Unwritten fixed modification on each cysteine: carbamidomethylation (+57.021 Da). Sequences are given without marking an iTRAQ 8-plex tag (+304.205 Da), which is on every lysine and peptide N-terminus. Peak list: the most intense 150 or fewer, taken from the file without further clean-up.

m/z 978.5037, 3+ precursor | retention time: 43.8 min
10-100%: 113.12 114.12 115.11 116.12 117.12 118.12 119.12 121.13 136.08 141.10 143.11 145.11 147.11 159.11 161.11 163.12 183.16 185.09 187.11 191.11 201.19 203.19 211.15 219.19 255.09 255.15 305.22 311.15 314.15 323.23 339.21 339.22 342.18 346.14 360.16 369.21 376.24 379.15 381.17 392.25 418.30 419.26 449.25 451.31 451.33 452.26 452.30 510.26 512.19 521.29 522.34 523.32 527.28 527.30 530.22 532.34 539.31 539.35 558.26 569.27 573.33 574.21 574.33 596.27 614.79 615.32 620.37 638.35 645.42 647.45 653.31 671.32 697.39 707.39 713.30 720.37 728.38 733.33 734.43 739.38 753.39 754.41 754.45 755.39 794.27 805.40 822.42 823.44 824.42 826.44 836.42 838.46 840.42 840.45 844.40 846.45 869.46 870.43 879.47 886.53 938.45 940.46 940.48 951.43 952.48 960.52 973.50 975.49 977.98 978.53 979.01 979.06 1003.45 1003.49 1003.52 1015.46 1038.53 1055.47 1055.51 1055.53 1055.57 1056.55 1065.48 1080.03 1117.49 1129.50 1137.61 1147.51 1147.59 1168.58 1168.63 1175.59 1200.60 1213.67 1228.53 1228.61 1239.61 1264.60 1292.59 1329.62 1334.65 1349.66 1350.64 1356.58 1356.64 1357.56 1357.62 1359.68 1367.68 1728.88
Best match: FWDM[Oxidation]DNVQPLQAIDADGGLPASPR - very high, 99%
Monoisotopic mass: 2932.4332 Da; Error: +19.1 ppm; Backbone bonds with an ion: 14 of 23; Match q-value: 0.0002; Order not shown by the fragments: F1-W2, M4-D5, V7-Q8, P9-L10, G18-L19, P20-R24
Explained peaks:
113.12,tag reporter
114.12,tag reporter
115.11,tag reporter
116.12,tag reporter
117.12,tag reporter
118.12,tag reporter
119.12,tag reporter
342.18,y(3)-NH3
510.26,y(5)-NH3
527.28,y(5)
638.35,b(2)
697.39,y(7)
753.39,b(3)
754.41,y(8)
836.42,b(4)-CH4SO
869.46,y(9)
940.48,y(10)
1015.46,b(5)
1055.51,y(11)
1065.48,b(6)-CH4SO
1129.50,b(6)
1168.58,y(12)
1239.61,y(13)
1349.66,y(14)-H2O
1350.64,y(14)-NH3
1356.64,b(8)
1367.68,y(14)

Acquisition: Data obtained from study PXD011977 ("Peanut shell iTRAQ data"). The sample was sourced from Arachis hypogaea. The sample: run type: fraction series; material: shell; extract: high-pH reversed-phase peptide fraction; itraq channels: mixed treatment conditions. Protease: trypsin. Analysis was carried out on TripleTOF 5600.